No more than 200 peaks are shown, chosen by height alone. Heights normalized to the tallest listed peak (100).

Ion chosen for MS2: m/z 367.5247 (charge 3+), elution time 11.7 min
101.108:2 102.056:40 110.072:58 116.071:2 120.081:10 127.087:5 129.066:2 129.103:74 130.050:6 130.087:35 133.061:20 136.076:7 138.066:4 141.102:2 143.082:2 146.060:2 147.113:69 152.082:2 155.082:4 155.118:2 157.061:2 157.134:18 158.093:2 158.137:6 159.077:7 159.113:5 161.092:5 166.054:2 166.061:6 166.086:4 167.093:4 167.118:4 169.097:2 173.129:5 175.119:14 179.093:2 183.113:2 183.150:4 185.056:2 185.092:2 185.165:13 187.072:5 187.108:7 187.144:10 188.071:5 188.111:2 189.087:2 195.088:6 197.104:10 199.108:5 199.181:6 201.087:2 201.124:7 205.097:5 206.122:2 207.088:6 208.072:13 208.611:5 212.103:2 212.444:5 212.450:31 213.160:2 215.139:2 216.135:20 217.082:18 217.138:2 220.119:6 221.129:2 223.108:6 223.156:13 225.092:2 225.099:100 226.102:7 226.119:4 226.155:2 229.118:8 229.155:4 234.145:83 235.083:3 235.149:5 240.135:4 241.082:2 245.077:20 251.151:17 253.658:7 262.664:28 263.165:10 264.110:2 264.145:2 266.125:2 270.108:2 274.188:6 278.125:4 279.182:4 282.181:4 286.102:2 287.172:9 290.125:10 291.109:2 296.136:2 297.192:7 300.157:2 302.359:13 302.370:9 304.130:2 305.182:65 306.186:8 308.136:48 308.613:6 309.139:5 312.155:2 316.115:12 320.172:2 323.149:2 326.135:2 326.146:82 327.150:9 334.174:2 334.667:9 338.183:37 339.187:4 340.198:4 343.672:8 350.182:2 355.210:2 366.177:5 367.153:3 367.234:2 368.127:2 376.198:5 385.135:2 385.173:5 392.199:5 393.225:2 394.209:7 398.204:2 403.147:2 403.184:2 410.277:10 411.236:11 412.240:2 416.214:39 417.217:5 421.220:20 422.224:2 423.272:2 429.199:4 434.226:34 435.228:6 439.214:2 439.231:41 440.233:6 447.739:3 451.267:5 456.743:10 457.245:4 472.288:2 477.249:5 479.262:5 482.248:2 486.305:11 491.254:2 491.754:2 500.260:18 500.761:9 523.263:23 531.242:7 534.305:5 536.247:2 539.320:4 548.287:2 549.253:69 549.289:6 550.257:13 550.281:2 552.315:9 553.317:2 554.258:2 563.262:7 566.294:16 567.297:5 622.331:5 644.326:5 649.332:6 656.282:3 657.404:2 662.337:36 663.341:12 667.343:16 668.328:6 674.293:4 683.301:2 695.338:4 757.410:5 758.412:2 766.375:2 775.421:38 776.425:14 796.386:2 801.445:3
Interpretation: TSHILDEASK
Probability: 99%
Modifications: none | Bond coverage: 9 of 9 | Neutral mass: 1099.552 Da
Fragment assignments: 101.108 is imm. K, 102.056 is imm. E, 110.072 is imm. H, 129.103 is y1-H2O, 130.087 is y1-NH3, 147.113 is y1, 159.077 is AS internal, 161.092 is a2, 189.087 is b2, 197.104 is SH-CO internal, 201.087 is EA internal, 201.124 is LD-CO internal, 207.088 is SH-H2O internal, 208.611 is y4-H2O 2+, 216.135 is y2-H2O, 217.082 is DE-CO internal, 217.138 is y2-H2O isotope, 220.119 is b4 2+, 223.156 is HI-CO internal, 225.099 is SH internal, 226.102 is SH internal isotope, 229.118 is LD internal, 234.145 is y2, 235.149 is y2 isotope, 245.077 is DE internal, 251.151 is HI internal, 266.125 is y5-H2O 2+, 287.172 is y3-H2O, 305.182 is y3, 306.186 is y3 isotope, 308.136 is b3-H2O, 309.139 is b3-H2O isotope, 316.115 is DEA internal, 320.172 is SHI-H2O internal, 326.146 is b3, 327.150 is b3 isotope, 334.174 is b6 2+, 338.183 is SHI internal, 339.187 is SHI internal isotope, 403.147 is DEAS internal, 411.236 is a4, 412.240 is a4 isotope, 416.214 is y4-H2O, 417.217 is y4-H2O isotope, 421.220 is b4-H2O, 422.224 is b4-H2O isotope, 429.199 is LDEA internal, 434.226 is y4, 435.228 is y4 isotope, 439.231 is b4, 440.233 is b4 isotope, 447.739 is y8-H2O 2+, 451.267 is SHIL internal, 456.743 is y8 2+, 457.245 is y8 2+ isotope, 479.262 is HILD internal, 491.254 is y9-H2O 2+, 491.754 is y9-H2O 2+ isotope, 500.260 is y9 2+, 500.761 is y9 2+ isotope, 531.242 is y5-H2O, 534.305 is b5-H2O, 549.253 is y5, 550.257 is y5 isotope, 552.315 is b5, 553.317 is b5 isotope, 644.326 is y6-H2O, 649.332 is b6-H2O, 662.337 is y6, 663.341 is y6 isotope, 667.343 is b6, 757.410 is y7-H2O, 758.412 is y7-H2O isotope, 775.421 is y7, 776.425 is y7 isotope, 796.386 is b7

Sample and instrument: Sample source (organism): Legionella pneumophila. The proteins had been digested by trypsin. Instrument: Q Exactive; fragmentation: HCD.